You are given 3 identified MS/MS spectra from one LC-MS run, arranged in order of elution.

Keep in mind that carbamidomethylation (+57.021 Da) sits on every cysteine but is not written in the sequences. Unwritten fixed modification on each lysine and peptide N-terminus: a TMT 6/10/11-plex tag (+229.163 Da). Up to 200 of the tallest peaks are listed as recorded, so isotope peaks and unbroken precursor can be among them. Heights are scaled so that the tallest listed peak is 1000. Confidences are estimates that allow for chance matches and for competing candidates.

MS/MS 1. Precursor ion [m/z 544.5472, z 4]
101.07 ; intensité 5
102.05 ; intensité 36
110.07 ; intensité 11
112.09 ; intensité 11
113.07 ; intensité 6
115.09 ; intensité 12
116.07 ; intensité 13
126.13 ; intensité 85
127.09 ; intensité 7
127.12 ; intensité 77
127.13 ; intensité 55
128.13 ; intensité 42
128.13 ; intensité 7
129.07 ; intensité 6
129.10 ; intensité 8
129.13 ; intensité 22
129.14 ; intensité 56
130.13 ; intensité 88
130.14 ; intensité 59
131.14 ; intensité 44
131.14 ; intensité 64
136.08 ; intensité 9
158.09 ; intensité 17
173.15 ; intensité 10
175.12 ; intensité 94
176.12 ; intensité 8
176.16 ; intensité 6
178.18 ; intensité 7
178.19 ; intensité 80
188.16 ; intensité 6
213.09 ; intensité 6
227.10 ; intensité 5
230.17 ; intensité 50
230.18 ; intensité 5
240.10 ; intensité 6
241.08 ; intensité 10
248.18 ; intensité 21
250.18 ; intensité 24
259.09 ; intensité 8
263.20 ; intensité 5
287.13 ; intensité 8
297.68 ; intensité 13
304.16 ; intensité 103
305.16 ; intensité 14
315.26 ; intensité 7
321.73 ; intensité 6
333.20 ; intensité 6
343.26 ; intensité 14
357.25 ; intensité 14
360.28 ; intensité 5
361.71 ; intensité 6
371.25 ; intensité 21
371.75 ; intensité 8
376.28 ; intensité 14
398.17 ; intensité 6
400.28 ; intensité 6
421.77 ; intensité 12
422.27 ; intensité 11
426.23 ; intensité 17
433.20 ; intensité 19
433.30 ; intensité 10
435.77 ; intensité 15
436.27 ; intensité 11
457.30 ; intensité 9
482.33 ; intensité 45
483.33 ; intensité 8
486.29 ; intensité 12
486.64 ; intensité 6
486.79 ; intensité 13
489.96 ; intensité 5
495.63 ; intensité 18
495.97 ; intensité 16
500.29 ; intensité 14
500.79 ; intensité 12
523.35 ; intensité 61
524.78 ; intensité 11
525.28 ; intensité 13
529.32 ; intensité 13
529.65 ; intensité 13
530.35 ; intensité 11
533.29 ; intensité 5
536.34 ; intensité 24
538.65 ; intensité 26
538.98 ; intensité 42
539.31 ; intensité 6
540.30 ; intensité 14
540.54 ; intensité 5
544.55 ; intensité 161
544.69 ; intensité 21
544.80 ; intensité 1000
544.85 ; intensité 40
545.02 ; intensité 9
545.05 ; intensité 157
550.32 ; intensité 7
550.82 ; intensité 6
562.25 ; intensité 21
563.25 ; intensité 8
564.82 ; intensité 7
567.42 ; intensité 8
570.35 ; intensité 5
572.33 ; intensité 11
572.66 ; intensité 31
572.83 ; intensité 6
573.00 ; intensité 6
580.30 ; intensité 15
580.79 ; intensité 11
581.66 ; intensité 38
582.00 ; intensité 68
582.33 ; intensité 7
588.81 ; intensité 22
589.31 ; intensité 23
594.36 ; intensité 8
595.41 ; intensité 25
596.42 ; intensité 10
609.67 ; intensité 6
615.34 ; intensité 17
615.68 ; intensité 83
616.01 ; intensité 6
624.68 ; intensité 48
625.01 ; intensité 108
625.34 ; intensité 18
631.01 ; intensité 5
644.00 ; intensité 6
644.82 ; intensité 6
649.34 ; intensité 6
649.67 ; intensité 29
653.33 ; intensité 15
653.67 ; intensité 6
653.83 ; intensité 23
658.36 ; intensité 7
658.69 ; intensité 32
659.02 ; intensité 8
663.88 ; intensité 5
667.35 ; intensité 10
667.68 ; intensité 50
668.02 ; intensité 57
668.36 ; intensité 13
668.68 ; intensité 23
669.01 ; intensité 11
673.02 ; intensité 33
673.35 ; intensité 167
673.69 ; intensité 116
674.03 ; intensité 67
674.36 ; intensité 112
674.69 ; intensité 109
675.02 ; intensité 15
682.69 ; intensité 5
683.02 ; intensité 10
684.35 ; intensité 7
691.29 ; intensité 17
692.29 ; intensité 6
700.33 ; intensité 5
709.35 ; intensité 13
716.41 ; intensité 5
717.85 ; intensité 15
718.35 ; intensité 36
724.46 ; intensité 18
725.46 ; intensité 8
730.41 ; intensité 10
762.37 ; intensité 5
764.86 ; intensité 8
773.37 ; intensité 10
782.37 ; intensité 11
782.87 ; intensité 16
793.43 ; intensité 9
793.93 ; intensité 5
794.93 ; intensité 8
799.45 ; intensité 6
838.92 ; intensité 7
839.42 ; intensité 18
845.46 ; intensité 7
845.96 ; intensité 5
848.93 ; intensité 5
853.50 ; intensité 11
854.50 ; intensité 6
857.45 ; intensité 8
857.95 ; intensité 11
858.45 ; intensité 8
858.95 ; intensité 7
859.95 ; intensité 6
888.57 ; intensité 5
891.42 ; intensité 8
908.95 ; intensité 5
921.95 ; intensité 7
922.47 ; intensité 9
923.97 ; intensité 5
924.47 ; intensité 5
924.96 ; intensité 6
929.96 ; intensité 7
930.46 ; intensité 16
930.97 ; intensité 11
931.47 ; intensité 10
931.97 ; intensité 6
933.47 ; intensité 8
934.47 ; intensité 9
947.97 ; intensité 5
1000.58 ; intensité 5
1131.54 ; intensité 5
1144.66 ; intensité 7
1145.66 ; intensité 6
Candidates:
1. LRLEEEQKEEEER [near certain]
Precursor mass error: +0.6 ppm
Intensity explained: 36%
Precursor neutral mass: 2174.160 Da
Fragment assignments:
  175.12 y1
  304.16 y2
  433.20 y3
  562.25 y4
  691.29 y5
  524.78 y6(2+)
  588.81 y7(2+)
  653.33 y8(2+)
  717.85 y9(2+)
  782.37 y10(2+)
  838.92 y11(2+)
  343.26 b1
  250.18 b2(2+)
  371.25 b4(2+)
  435.77 b5(2+)
  500.29 b6(2+)
  495.63 b8(3+)
  538.65 b9(3+)
  581.66 b10(3+)
  624.68 b11(3+)
  158.09 y1-NH3
  287.13 y2-NH3
  580.30 y7-NH3(2+)
  773.37 y10-H2O(2+)
  482.33 b2-NH3
  595.41 b3-NH3
  724.46 b4-NH3
  853.50 b5-NH3
  315.26 a1
  540.30 precursor-NH3(4+)
  544.55 precursor(4+)
  101.07 Imm-Q
  102.05 Imm-E
  112.09 Imm-R-NH3
  230.17 cleaved tag
  126.13 tag reporter
  127.12 tag reporter
  127.13 tag reporter
  128.13 tag reporter
  128.13 tag reporter
  129.13 tag reporter
  129.14 tag reporter
  130.13 tag reporter
  130.14 tag reporter
  131.14 tag reporter
  131.14 tag reporter
  176.12 y1+i
  305.16 y2+i
  371.75 b4(2+)+i
  436.27 b5(2+)+i
  483.33 b2-NH3+i
  495.97 b8(3+)+i
  500.79 b6(2+)+i
  525.28 y6(2+)+i
  538.98 b9(3+)+i
  539.31 b9(3+)+2i
  563.25 y4+i
  580.79 y7-NH3(2+)+i
  582.00 b10(3+)+i
  582.33 b10(3+)+2i
  589.31 y7(2+)+i
  596.42 b3-NH3+i
  653.83 y8(2+)+i
  692.29 y5+i
  725.46 b4-NH3+i
  782.87 y10(2+)+i
  854.50 b5-NH3+i

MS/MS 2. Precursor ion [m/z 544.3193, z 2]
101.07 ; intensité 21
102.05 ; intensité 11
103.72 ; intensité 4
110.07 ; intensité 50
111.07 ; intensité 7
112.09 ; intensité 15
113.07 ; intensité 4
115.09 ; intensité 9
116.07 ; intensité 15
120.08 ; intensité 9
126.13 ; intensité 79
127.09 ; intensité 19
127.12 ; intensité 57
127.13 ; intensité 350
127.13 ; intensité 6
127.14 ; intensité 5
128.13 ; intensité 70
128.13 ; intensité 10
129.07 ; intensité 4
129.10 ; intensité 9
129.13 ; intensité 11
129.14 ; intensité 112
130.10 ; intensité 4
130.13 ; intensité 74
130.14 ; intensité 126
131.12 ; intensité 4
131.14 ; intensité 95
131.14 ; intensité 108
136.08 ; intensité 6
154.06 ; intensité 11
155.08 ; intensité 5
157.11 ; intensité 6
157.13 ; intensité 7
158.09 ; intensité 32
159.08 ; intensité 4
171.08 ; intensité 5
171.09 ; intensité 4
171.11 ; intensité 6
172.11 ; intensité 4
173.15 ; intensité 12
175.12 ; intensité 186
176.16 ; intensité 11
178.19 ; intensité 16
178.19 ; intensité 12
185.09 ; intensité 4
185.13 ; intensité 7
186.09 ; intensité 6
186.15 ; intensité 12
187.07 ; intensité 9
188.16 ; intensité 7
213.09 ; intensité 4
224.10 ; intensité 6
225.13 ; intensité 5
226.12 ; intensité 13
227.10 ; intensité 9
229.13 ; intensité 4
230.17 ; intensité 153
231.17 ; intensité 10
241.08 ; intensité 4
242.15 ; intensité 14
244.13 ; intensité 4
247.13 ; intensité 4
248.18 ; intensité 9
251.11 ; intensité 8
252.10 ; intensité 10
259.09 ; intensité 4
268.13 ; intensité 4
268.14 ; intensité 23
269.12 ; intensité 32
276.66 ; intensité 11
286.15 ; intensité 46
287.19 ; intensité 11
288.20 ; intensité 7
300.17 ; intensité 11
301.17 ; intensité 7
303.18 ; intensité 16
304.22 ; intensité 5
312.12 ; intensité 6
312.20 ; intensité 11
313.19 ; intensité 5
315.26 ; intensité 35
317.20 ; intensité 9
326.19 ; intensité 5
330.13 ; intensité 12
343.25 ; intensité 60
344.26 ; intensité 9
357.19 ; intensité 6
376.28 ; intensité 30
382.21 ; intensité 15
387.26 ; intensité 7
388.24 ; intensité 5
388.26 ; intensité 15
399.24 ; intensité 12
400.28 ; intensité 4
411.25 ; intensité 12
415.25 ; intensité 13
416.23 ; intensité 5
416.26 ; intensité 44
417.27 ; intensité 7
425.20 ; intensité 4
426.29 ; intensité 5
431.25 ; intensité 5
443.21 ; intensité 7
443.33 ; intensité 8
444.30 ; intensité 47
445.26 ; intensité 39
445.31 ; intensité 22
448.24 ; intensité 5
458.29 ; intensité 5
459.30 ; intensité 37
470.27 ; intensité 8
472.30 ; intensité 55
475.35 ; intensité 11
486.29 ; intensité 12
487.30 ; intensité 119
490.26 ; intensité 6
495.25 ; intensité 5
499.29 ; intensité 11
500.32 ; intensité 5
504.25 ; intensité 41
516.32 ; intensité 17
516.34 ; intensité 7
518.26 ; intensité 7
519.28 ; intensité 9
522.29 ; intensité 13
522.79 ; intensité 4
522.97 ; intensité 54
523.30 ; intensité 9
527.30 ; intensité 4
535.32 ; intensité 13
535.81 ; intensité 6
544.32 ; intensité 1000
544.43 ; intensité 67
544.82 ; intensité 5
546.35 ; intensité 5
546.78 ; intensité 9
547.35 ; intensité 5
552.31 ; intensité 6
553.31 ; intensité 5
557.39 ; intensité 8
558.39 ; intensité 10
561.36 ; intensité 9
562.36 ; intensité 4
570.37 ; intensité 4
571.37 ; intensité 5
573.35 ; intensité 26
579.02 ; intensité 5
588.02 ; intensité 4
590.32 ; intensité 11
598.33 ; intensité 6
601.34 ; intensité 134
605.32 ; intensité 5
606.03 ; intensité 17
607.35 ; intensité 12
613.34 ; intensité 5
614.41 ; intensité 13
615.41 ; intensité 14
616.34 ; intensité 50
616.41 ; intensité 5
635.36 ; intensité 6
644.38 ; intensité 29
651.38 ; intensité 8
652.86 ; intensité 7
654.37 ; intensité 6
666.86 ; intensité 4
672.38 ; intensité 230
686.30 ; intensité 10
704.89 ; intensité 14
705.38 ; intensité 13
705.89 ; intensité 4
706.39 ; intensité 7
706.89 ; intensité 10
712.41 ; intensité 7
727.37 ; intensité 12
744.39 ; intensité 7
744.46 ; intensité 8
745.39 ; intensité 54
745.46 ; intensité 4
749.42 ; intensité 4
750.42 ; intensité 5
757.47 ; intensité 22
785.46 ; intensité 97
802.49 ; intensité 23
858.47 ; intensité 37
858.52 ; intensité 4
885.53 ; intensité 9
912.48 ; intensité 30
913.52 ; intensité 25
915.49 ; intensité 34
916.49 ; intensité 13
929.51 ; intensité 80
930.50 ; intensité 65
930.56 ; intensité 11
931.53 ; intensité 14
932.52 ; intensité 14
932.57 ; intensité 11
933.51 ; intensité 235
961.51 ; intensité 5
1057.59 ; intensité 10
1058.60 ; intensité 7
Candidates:
1. LEEALQR [near certain]
Precursor mass error: +0.4 ppm
Intensity explained: 66%
Precursor neutral mass: 1086.624 Da
Fragment assignments:
  175.12 y1
  303.18 y2
  487.30 y4
  616.34 y5
  745.39 y6
  343.25 b1
  472.30 b2
  601.34 b3
  672.38 b4
  785.46 b5
  913.52 b6
  157.11 y1-H2O
  158.09 y1-NH3
  286.15 y2-NH3
  399.24 y3-NH3
  470.27 y4-NH3
  598.33 y5-H2O
  727.37 y6-H2O
  654.37 b4-H2O
  315.26 a1
  444.30 a2
  573.35 a3
  644.38 a4
  757.47 a5
  885.53 a6
  535.32 precursor-H2O(2+)
  535.81 precursor-NH3(2+)
  544.32 precursor(2+)
  157.13 AL-CO internal
  185.13 AL internal
  241.08 EE-H2O internal
  242.15 LQ internal
  259.09 EE internal
  312.12 EEA-H2O internal
  313.19 ALQ internal
  330.13 EEA internal
  443.21 EEAL internal
  101.07 Imm-Q
  102.05 Imm-E
  112.09 Imm-R-NH3
  230.17 cleaved tag
  126.13 tag reporter
  127.12 tag reporter
  127.13 tag reporter
  127.13 tag reporter
  127.14 tag reporter
  128.13 tag reporter
  128.13 tag reporter
  129.13 tag reporter
  129.14 tag reporter
  130.13 tag reporter
  130.14 tag reporter
  131.14 tag reporter
  131.14 tag reporter
  231.17 cleaved tag+i
  344.26 b1+i
  445.31 a2+i
  544.82 precursor(2+)+i

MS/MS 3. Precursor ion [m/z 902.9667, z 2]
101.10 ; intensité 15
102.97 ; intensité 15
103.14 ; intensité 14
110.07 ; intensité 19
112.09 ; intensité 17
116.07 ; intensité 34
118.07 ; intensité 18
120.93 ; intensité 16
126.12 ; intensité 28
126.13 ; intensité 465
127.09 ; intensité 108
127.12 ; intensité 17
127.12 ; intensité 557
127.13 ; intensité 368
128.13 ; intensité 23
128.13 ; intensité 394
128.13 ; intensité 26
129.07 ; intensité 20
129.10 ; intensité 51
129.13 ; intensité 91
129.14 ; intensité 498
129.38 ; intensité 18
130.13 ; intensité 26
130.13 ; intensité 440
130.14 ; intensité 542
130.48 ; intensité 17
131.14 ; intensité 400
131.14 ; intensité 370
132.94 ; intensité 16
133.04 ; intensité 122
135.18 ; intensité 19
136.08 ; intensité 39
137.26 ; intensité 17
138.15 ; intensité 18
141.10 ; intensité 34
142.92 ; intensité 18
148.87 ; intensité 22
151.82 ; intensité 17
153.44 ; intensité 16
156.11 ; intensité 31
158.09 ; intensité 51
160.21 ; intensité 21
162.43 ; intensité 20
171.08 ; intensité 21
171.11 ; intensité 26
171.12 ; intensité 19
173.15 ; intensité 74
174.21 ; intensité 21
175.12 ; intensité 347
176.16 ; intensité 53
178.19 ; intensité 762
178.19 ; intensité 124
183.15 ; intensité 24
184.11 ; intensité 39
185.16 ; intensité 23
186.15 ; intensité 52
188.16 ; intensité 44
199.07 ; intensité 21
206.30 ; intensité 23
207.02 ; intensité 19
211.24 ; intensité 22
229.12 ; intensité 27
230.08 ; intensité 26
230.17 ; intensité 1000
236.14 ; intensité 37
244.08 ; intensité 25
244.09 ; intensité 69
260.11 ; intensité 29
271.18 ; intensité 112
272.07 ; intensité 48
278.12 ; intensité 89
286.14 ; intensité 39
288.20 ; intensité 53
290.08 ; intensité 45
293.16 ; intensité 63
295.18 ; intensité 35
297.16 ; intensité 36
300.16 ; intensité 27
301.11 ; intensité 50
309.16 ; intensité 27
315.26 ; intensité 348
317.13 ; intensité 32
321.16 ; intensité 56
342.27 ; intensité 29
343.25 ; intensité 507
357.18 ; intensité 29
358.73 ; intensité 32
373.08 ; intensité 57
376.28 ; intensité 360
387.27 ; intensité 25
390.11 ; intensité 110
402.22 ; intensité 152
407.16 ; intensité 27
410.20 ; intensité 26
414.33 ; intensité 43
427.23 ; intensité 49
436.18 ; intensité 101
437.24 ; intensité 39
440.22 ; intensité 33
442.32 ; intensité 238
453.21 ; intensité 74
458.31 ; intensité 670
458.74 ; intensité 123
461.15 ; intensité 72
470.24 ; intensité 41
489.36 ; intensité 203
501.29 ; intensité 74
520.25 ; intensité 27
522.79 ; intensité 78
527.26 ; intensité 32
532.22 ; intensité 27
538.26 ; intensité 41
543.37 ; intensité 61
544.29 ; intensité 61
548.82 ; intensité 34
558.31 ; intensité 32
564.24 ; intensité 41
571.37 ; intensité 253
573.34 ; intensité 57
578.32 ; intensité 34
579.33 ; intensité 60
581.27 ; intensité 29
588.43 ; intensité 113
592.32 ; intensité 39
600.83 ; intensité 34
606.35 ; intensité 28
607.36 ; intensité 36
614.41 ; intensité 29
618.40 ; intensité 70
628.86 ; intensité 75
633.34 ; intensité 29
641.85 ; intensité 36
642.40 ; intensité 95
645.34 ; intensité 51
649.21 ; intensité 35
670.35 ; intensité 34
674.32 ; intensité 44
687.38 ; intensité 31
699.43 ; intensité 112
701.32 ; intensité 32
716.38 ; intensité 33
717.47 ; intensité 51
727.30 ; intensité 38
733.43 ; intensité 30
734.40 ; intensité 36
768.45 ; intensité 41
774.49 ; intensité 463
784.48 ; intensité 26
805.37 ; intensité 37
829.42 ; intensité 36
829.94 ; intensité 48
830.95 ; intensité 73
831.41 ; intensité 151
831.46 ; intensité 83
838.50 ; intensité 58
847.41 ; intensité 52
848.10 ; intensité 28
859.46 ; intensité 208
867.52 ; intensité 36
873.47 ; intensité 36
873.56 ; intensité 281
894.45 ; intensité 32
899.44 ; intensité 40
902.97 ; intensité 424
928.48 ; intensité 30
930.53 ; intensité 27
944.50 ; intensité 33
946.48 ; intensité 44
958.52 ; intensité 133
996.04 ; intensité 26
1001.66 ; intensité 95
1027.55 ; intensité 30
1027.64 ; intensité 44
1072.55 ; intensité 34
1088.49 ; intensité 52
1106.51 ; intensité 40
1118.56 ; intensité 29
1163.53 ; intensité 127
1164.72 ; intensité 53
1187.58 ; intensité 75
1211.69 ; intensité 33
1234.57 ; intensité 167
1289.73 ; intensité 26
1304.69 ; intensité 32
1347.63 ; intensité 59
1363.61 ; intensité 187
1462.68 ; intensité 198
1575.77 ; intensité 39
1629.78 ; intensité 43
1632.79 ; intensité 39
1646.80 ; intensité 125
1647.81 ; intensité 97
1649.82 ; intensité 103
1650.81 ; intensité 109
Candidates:
1. IVEAGCVCNDAVIR [near certain]
Precursor mass error: +0.8 ppm
Intensity explained: 58%
Precursor neutral mass: 1803.919 Da
Fragment assignments:
  175.12 y1
  288.20 y2
  387.27 y3
  458.31 y4
  573.34 y5
  687.38 y6
  847.41 y7
  946.48 y8
  1106.51 y9
  1163.53 y10
  1234.57 y11
  1363.61 y12
  1462.68 y13
  343.25 b1
  442.32 b2
  571.37 b3
  642.40 b4
  699.43 b5
  859.46 b6
  958.52 b7
  1118.56 b8
  1347.63 b10
  158.09 y1-NH3
  271.18 y2-NH3
  670.35 y6-NH3
  1088.49 y9-H2O
  315.26 a1
  414.33 a2
  543.37 a3
  614.41 a4
  831.46 a6
  930.53 a7
  894.45 precursor-NH3(2+)
  902.97 precursor(2+)
  286.14 DAV internal
  300.16 VEA internal
  301.11 NDA internal
  317.13 GCV internal
  357.18 VEAG internal
  390.11 CND internal
  461.15 CNDA internal
  112.09 Imm-R-NH3
  133.04 Imm-C(cam)
  230.17 cleaved tag
  126.12 tag reporter
  126.13 tag reporter
  127.12 tag reporter
  127.12 tag reporter
  127.13 tag reporter
  128.13 tag reporter
  128.13 tag reporter
  128.13 tag reporter
  129.13 tag reporter
  129.14 tag reporter
  130.13 tag reporter
  130.13 tag reporter
  130.14 tag reporter
  131.14 tag reporter
  131.14 tag reporter

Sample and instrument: Origin (species): Homo sapiens. Micro-dissected arteriolar rings lysed in urea/thiourea/CHAPS buffer, FASP tryptic digestion, TMT 10-plex labelling, pooled, high-pH reverse-phase offline fractionation, low-pH nano-LC-MS/MS with data-dependent top-15 HCD on Orbitrap. Protein cleavage by trypsin. Instrument used: Q Exactive. Fragmentation used: HCD.